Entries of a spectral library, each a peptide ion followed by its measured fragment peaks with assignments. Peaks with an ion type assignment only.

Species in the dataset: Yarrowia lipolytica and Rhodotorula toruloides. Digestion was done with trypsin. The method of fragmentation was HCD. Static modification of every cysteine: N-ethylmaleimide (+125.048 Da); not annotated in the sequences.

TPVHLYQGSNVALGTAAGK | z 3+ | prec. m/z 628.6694
110.07   63 "immonium H"
136.07   86 "immonium Y"
186.12   78 "y2-H2O"
204.13   89 "y2"
275.17   151 "y3"
346.21   67 "y4"
442.74   672 "y10-NH3^2"
447.26   95 "y5"
483.24   70 "b9-H2O^2"
492.24   86 "b9^2"
504.28   700 "y6"
540.27   227 "b10-H2O^2"
548.31   72 "b5"
549.27   320 "b10^2"
589.80   70 "b11-H2O^2"
590.29   385 "b11-NH3^2"
598.80   401 "b11^2"
610.33   108 "int. PVHLY"
617.36   614 "y7"
634.33   84 "b12^2"
688.40   999 "y8"
711.38   159 "b6"
839.44   123 "b7"
884.48   470 "y10-NH3"
896.45   106 "b8"
901.50   99 "y10"
965.48   110 "b9-H2O"
971.51   73 "y11-NH3"
983.49   108 "b9"
1079.52   66 "b10-H2O"
1097.53   395 "b10"
Match confidence: 99%

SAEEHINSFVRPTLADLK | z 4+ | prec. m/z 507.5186
110.07   108 "immonium H"
120.08   124 "immonium F"
129.10   238 "y1-H2O"
130.09   91 "y1-NH3"
131.08   688 "a2"
147.11   264 "y1"
159.08   246 "b2"
219.15   135 "int. FV-CO"
223.16   54 "int. HI-CO"
242.19   51 "y2-H2O"
247.14   88 "int. FV"
251.15   64 "int. HI"
260.20   667 "y2"
378.14   85 "int. EEH-H2O"
396.15   101 "int. EEH"
498.26   86 "int. PTLAD"
537.64   358 "y14^3"
554.22   55 "b5"
580.34   59 "y10^2"
580.65   164 "y15^3"
623.67   999 "y16^3"
623.86   154 "y11^2"
647.35   788 "y17^3"
676.36   131 "prec^3"
680.88   408 "y12^2"
734.86   82 "b13^2"
737.42   292 "y13^2"
791.40   72 "b14^2"
Match confidence: 98%

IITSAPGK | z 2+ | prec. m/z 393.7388
129.10   86 "y1-H2O"
130.09   31 "y1-NH3"
147.11   81 "y1"
199.18   798 "a2"
204.13   96 "y2"
227.17   171 "b2"
283.18   65 "y3-H2O"
301.19   999 "y3"
328.19   45 "y7-H2O^2"
355.20   38 "y4-NH3"
372.22   169 "y4"
384.73   42 "prec-H2O^2"
459.26   125 "y5"
560.30   911 "y6"
655.38   53 "y7-H2O"
673.38   131 "y7"
Match confidence: 99%

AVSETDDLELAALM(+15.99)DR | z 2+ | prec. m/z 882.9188
143.12   433 "a2"
171.11   269 "b2"
175.12   163 "y1"
189.09   70 "int. SE-CO"
199.07   67 "int. SE-H2O"
217.08   246 "int. SE"
240.13   99 "b3-H2O"
258.14   110 "b3"
290.14   128 "y2"
300.12   79 "int. SET-H2O"
318.13   134 "int. SET"
332.11   83 "int. TDD"
369.18   115 "b4-H2O"
373.18   63 "y3-CH4SO"
387.19   88 "b4"
433.16   99 "int. SETD"
437.18   215 "y3"
445.19   57 "int. TDDL"
486.27   59 "y4-CH4SO"
488.23   67 "b5"
550.26   405 "y4"
557.31   151 "y5-CH4SO"
621.30   740 "y5"
628.34   213 "y6-CH4SO"
692.34   847 "y6"
718.29   123 "b7"
741.42   244 "y7-CH4SO"
805.42   779 "y7"
813.36   86 "b8-H2O"
831.37   118 "b8"
870.47   274 "y8-CH4SO"
873.92   146 "prec-H2O^2"
934.46   999 "y8"
942.41   74 "b9-H2O"
960.42   95 "b9"
983.55   99 "y9-CH4SO"
1047.55   351 "y9"
1098.58   135 "y10-CH4SO"
1162.57   303 "y10"
1213.60   230 "y11-CH4SO"
1277.60   621 "y11"
1314.65   240 "y12-CH4SO"
1378.65   649 "y12"
1507.69   111 "y13"
1594.72   351 "y14"
Match confidence: 99%